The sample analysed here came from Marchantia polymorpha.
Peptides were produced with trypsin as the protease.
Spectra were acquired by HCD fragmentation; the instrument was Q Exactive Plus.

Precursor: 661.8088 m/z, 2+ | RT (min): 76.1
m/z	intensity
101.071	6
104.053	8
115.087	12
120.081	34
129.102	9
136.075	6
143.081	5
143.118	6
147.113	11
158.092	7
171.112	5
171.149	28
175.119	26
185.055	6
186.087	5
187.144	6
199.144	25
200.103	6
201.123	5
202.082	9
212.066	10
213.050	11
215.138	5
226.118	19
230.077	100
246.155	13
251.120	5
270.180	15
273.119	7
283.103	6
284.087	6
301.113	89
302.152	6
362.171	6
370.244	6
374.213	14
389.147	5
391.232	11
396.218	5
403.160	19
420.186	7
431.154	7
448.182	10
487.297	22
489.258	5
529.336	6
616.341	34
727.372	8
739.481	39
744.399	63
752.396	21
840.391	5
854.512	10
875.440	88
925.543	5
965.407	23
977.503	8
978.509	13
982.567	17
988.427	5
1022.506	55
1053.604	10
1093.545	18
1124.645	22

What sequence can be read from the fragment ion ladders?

Precursor neutral mass is 1321.603 Da (m/z 661.8088, charge state 2+).

From the C-terminus, the y series, with water plus one proton (19.018) as its origin:
y1 175.119: +156.101 = R
y2 246.155: +71.036 = A
y3 374.213: +128.058 = Q
y4 487.297: +113.084 = L/I
y5 616.341: +129.044 = E
y6 744.399: +128.058 = Q
y7 875.440: +131.041 = M
y8 1022.506: +147.066 = F
y9 1093.545: +71.039 = A
Taking the last y ion from MH+ leaves 229.07 = a gap, perhaps D + N

Take a proton (1.007) as the start and read the b series from the N-terminus:
b2 230.077: +229.070 = a gap, perhaps D + N
b3 301.113: +71.036 = A
b4 448.182: +147.069 = F

Reading, N- to C-terminus: {229.070}AFMQELQAR (unresolved stretches are given as masses). I and L are not distinguished.

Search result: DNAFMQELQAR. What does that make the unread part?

Gap 229.070 -> DN (229.070)
The whole peptide comes to 1321.608 Da, against 1321.603 measured.

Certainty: 99%
Fragment assignments: 101.07 imm(Q), 104.05 imm(M), 120.08 imm(F), 158.09 y1-NH3, 175.12 y1, 186.09 internal NA, 200.10 internal QA, 202.08 a2, 212.07 b2-H2O, 213.05 b2-NH3, 230.08 b2, 246.16 y2, 273.12 a3, 283.10 b3-H2O, 284.09 b3-NH3, 301.11 b3, 374.21 y3, 389.15 internal MQE, 420.19 a4, 431.15 b4-NH3, 448.18 b4, 487.30 y4, 616.34 y5, 727.37 y6-NH3, 744.40 y6, 875.44 y7, 1022.51 y8, 1093.55 y9